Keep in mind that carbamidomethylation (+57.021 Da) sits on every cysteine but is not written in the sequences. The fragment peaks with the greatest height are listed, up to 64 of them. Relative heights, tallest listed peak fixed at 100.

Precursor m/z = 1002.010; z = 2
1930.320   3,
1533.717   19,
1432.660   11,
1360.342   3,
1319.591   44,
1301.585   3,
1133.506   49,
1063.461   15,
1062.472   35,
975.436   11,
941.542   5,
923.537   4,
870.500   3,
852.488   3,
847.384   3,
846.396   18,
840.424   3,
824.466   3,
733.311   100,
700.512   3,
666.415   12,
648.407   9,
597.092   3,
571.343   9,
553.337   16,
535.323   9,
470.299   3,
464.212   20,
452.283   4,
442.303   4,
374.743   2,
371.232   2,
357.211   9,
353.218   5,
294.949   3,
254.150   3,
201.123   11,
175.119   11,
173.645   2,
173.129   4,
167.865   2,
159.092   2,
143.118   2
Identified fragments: y1 (175.12) | y4 (464.21) | y7 (733.31) | y8 (846.40) | y9 (975.44) | y10 (1062.47) | y11 (1133.51) | y12 (1319.59) | y13 (1432.66) | y14 (1533.72) | b2 (201.12) | b4 (357.21) | b5 (470.30) | b6 (571.34) | b8 (870.50) | b9 (941.54) | y12-H2O (1301.59) | b5-H2O (452.28) | b6-H2O (553.34) | b7-H2O (666.42) | b8-H2O (852.49) | b9-H2O (923.54) | a2 (173.13) | a5 (442.30) | imm. W (159.09)
Best candidate: TVVGITLWASEIPGDSSDR, probability 0.99
Modified residues: none | Calculated mass: 2002.0007 Da | Protein: Substance-P receptor (TACR1, P25103) | Location: 217-235 | Precursor neutral mass: 2002.005 Da

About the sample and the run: Material from Homo sapiens was analysed. The method of fragmentation was HCD.